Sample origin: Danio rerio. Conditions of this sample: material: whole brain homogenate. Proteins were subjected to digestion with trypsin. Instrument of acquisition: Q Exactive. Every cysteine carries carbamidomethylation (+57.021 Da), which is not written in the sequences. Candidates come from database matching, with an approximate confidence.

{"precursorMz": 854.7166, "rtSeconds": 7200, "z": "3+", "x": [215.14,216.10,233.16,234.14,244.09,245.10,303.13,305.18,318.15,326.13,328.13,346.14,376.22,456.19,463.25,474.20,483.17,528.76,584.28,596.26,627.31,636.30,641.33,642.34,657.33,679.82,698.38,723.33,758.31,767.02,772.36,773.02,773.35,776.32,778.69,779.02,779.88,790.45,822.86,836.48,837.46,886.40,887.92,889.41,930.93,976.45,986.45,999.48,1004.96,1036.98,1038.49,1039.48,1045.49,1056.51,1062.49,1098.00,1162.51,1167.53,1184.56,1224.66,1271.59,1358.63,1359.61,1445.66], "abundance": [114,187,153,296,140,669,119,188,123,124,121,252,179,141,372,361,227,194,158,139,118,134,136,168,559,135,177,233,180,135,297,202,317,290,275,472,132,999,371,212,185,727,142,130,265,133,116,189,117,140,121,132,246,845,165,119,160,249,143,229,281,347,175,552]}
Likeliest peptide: [+42.0106]-ADPM[+15.9949]TQSSQISSSQGLNDGHSAASK
Confidence: near certain, 99%
Next best: none in contention
Molecular formula: C101H164N32O44S
Monoisotopic mass: 2561.1300 Da
Error: -0.8 ppm
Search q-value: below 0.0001
Neutral mass: 2561.128 Da
Order not fixed by the main ion series: A1-D2, T5-Q6, S7-Q9, G19-H20, S24-K25
Peaks accounted for: 216.10 [internal QS], 234.14 [y2], 245.10 [internal PM[+15.9949]], 303.13 [internal QSS], 305.18 [y3], 326.13 [b3], 328.13 [internal PM[+15.9949]T-H2O], 346.14 [internal PM[+15.9949]T], 376.22 [y4], 463.25 [y5], 474.20 [internal PM[+15.9949]TQ], 528.76 [y11^2+], 584.28 [y12-NH3^2+], 636.30 [y13^2+], 657.33 [y7], 679.82 [y14^2+], 723.33 [y15^2+], 772.36 [y8], 778.69 [y23^3+], 779.02 [y23^3+ isotope], 779.88 [y16^2+], 886.40 [y9], 930.93 [y19^2+], 986.45 [y20-NH3^2+], 999.48 [y10], 1036.98 [y21-NH3^2+], 1038.49 [y11-H2O], 1039.48 [y11-NH3], 1045.49 [y21^2+], 1056.51 [y11], 1167.53 [y23^2+], 1184.56 [y12], 1271.59 [y13], 1358.63 [y14], 1445.66 [y15]